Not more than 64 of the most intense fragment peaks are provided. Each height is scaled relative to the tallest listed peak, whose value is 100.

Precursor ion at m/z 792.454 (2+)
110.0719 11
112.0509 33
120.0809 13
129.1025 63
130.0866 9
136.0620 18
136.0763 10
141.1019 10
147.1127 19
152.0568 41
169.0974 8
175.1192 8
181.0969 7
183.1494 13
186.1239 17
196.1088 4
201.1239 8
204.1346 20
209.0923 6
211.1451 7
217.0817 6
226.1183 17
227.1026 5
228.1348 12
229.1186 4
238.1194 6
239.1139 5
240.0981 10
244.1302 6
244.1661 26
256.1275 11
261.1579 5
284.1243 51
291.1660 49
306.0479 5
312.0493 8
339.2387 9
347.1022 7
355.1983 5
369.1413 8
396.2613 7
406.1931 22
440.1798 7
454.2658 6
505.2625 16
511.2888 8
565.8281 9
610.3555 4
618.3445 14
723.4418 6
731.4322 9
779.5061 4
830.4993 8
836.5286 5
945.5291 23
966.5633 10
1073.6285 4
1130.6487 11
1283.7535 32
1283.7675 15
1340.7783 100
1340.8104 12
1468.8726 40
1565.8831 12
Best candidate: DKPLK[+57.0215]DVIIVDSGK, probability 85% / anything else, probability 15%
Calculated mass: 1582.8930 Da
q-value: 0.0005
From protein: Peptidyl-prolyl cis-trans isomerase B (Ppib, P24369)
Residues the ladder does not order: P3-L4
Peaks accounted for: 1340.78 -> y12; 129.10 -> y1-H2O; 291.17 -> y3; 1468.87 -> y13; 945.53 -> y9; 406.19 -> y4; 204.13 -> y2; 147.11 -> y1; 226.12 -> b2-H2O; 186.12 -> y2-H2O; 505.26 -> y5; 618.34 -> y6; 183.15 -> PL-CO internal; 1130.65 -> y10; 966.56 -> b8; 130.09 -> y1-NH3; 565.83 -> y10^2; 731.43 -> y7; 339.24 -> KPL internal; 830.50 -> y8; 511.29 -> PLK[+57.0215]D internal; 396.26 -> PLK[+57.0215] internal; 211.15 -> PL internal; 723.44 -> PLK[+57.0215]DVI internal; 244.13 -> b2; 454.27 -> b4; 227.10 -> b2-NH3; 610.36 -> PLK[+57.0215]DV internal

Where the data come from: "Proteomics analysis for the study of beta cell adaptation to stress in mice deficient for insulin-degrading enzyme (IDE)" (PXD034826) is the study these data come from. The sample was prepared from Mus musculus. The sample: strain: NOD; material: pancreatic islets. Peptides were generated by digestion with trypsin. The experiment used timsTOF as its mass spectrometer. Fragments with a clear isotope pattern were recalculated as singly charged ions.